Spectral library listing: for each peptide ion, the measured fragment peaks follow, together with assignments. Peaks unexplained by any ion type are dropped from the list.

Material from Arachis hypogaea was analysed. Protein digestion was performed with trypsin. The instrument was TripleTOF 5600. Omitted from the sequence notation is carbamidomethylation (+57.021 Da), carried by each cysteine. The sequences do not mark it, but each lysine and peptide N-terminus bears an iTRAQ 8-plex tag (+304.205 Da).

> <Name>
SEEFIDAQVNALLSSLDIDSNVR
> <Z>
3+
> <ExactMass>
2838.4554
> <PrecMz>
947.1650
342.18 (191) int. QVN;
475.26 (291) y4;
797.40 (270) b4;
818.41 (241) y7;
910.48 (360) b5;
931.48 (280) y8;
1096.55 (225) b7;
1105.54 (484) y10;
1218.64 (222) y11;
1224.61 (486) b8;
1323.67 (242) b9;
1508.75 (999) b11
ID confidence: 99%

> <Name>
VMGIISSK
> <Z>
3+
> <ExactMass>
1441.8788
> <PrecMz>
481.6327
305.21 (392) cleaved tag;
376.29 (264) a1;
404.28 (841) b1;
451.31 (342) y1;
535.31 (165) b2;
538.35 (309) y2;
592.35 (999) b3;
625.39 (449) y3;
677.43 (147) a4;
705.42 (298) b4;
738.48 (68) y4;
818.51 (48) b5
ID confidence: 99%

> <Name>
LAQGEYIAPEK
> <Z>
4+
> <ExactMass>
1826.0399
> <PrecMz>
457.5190
136.08 (999) Imm-Y;
305.21 (307) cleaved tag;
418.29 (366) b1;
451.31 (581) y1;
489.32 (164) b2;
580.35 (164) y2;
677.42 (189) y3;
803.45 (239) b5;
966.52 (151) b6
ID confidence: 99%